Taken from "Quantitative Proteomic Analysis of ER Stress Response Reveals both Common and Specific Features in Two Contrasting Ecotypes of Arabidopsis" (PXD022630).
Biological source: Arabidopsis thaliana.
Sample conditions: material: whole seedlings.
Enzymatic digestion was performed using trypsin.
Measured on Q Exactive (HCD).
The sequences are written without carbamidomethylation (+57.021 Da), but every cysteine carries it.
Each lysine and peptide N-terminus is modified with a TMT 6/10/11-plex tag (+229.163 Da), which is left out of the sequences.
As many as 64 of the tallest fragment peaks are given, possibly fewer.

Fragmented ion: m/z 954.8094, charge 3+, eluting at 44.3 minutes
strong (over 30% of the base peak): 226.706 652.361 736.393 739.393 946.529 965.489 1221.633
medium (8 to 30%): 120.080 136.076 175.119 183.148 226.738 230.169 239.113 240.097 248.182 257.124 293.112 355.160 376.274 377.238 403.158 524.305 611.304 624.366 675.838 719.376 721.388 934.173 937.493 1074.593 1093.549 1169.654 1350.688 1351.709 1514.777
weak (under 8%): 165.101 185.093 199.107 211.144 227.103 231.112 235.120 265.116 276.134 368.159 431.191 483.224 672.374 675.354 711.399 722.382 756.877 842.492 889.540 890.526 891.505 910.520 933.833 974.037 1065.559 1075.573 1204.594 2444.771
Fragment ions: 120.080 imm F, 136.076 imm Y, 175.119 y_1, 183.148 PL-28 internal, 185.093 SP internal, 199.107 PT internal, 211.144 PL internal, 227.103 PE internal, 230.169 tag ion, 257.124 QQ internal, 265.116 YE-28 internal, 276.134 FQ internal, 293.112 YE internal, 355.160 PEQ internal, 377.238 b_1, 483.224 PEQQ internal, 524.305 b_2, 624.366 a_3, 652.361 b_3, 711.399 a_4, 719.376 y_6-17, 721.388 b_4-18, 722.382 b_4-18 iso1, 736.393 y_6, 739.393 b_4, 937.493 a_6, 946.529 y_8, 965.489 b_6, 1065.559 a_7, 1074.593 y_9, 1093.549 b_7, 1204.594 b_8-17, 1350.688 y_11, 1351.709 y_11 iso1
Proposed peptides:
1. FFQSPEQQQYEFQPLPTSYLR [0.99]
Monoisotopic mass: 2861.4227 Da
Precursor mass error: -5.7 ppm
Bonds covered: 11 of 20
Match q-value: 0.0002
Stretches of unproven order: P5-E6, Q8-Y10, E11-F12, P14-L15, P16-L20